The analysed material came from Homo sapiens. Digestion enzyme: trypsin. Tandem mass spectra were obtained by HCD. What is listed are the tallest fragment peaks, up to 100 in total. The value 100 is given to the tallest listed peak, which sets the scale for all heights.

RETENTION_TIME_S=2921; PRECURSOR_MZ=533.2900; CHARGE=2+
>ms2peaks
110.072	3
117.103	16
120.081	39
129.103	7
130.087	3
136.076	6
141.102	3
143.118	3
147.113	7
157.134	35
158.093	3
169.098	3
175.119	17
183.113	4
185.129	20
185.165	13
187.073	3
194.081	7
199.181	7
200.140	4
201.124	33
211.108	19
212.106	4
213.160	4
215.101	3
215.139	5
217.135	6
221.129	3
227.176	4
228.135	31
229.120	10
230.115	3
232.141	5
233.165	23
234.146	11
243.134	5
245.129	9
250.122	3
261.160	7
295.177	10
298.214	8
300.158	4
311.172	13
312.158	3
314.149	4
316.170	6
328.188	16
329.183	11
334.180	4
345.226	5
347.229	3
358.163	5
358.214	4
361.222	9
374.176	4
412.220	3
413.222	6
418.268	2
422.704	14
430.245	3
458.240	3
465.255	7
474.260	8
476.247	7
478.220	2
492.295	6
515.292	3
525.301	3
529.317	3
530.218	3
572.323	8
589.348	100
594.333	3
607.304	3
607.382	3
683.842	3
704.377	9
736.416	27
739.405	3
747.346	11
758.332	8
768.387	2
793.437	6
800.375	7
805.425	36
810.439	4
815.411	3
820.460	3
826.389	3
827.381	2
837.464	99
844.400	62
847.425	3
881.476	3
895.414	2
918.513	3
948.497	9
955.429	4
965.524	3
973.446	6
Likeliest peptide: VQTFPFLGR at M+1
Reliability: probable, 90%
Chemical formula: C51H77N13O12
Calculated mass: 1063.5815 Da
Matched intensity: 48%
Backbone bonds with an ion: 8 of 8
Measured neutral mass: 1064.565 Da (M+1 peak)
Fragment matches: 589.348 -> y5, 837.464 -> y7, 120.081 -> immonium F, 228.135 -> b2, 736.416 -> y6, 233.165 -> FL-CO internal, 211.108 -> b2-NH3, 175.119 -> y1, 311.172 -> b3-H2O, 329.183 -> b3, 295.177 -> y5++, 948.497 -> y8-NH3, 245.129 -> FP internal, 572.323 -> y5-NH3, 474.260 -> y8-H2O++, 476.247 -> b4, 261.160 -> FL internal, 217.135 -> FP-CO internal, 492.295 -> y4, 232.141 -> y2, 345.226 -> y3, 212.106 -> QT-H2O internal, 358.214 -> PFL internal, 200.140 -> a2, 158.093 -> y1-NH3, 458.240 -> b4-H2O, 230.115 -> QT internal, 965.524 -> y8, 312.158 -> b3-NH3